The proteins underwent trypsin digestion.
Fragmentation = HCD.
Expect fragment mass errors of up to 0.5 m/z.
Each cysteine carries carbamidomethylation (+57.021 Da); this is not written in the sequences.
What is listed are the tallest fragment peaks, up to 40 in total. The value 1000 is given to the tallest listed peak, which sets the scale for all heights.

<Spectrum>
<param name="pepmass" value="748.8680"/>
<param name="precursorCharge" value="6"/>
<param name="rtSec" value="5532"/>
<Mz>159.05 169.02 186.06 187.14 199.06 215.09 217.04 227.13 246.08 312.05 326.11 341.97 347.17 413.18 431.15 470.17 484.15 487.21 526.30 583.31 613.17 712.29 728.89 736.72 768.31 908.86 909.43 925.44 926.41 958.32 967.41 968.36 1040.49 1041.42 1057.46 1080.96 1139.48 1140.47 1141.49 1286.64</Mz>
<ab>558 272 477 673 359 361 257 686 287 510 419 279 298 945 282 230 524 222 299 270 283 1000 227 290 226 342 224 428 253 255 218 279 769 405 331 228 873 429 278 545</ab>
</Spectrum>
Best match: DTLTISGKPEVTCVVVDVGQDDPEVQFSWFVDNVEVHTAR - 0.90
Modifications: only the fixed ones; Theoretical neutral mass: 4487.1591 Da; Explained intensity: 59%; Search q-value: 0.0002; Observed mass: 4487.164 Da; Stretches of unproven order: D1-T2, L3-T4, I5-D22, P23-E24, V25-S28, N33-V34, A39-R40
Marked peaks: 712.29 = y6 | 413.18 = b4-H2O | 1139.48 = y10 | 1040.49 = y9 | 159.05 = imm(W) | 1286.64 = y11 | 484.15 = y4 | 1140.47 = y10 13C | 925.44 = y8 | 1041.42 = y9 13C | 199.06 = b2-H2O | 526.30 = b5-H2O | 347.17 = y3 | 736.72 = y12^2+ | 246.08 = y2 | 431.15 = b4 | 583.31 = y5 | 217.04 = b2 | 926.41 = y8 13C | 1080.96 = y18^2+ | 967.41 = y16^2+